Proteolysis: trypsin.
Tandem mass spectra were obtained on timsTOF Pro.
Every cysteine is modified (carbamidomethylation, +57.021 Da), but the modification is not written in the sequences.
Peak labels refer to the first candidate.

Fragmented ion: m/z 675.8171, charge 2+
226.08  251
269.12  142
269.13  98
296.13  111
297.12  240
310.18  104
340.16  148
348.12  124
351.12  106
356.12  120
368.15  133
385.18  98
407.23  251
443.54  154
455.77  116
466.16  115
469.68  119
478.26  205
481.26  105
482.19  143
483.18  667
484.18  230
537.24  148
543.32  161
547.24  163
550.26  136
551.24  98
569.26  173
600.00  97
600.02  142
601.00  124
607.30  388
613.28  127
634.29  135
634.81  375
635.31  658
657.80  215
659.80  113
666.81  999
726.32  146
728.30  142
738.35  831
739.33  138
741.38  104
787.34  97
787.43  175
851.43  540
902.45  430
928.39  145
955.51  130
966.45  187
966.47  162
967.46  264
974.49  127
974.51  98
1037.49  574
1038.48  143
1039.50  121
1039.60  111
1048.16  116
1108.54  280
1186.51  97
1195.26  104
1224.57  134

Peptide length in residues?
Residues: 12.

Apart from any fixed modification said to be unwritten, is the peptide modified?
Yes; oxidation on M10.

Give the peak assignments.
b2-NH3 = 226.08 | b3-H2O = 296.13 | b3-NH3 = 297.12 | internal-EAM(ox) = 348.12 | b4-NH3 = 368.15 | b4 = 385.18 | y3 = 407.23 | y4 = 478.26 | b5-H2O = 482.19 | b5-NH3 = 483.18 | y5 = 607.30 | b6 = 613.28 | parent-H2O(2+) = 666.81 | b7-H2O = 726.32 | y6 = 738.35 | y7-CH4SO = 787.43 | y7 = 851.43 | y8-CH4SO = 902.45 | y8 = 966.45 | y9 = 1037.49 | y10 = 1108.54 | b11-H2O = 1186.51

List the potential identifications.
QNAADIMEAM(ox)LK (confidence 99%)

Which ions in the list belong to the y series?
y3, y4, y5, y6, y7, y8, y9 and y10.